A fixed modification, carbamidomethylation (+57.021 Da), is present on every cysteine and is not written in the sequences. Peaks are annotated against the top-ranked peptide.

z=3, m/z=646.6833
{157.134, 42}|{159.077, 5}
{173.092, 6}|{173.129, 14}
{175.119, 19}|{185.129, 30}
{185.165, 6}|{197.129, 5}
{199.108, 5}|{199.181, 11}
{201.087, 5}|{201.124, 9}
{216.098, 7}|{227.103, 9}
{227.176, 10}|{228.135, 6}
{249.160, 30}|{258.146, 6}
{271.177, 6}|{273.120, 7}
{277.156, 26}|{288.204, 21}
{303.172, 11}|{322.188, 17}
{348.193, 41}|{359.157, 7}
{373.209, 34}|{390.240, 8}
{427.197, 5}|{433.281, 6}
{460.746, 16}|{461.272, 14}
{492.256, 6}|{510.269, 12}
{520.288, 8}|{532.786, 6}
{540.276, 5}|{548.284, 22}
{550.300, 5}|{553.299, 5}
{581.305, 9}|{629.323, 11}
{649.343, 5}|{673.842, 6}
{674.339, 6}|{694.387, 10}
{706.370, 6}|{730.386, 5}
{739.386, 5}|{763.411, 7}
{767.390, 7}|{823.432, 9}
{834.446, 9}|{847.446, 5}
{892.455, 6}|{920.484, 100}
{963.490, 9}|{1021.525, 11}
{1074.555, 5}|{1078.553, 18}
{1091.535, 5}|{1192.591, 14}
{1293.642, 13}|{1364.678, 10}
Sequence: unknown
Measured neutral mass: 1937.028 Da

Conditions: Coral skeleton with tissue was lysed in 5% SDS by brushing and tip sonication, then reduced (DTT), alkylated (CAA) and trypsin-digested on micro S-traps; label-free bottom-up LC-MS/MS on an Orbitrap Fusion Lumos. Sample conditions: organism: Meandrina meandrites; material: coral nubbin (tissue with skeleton). Enzymatic digestion was performed using trypsin. Analysis was carried out on Orbitrap Fusion Lumos.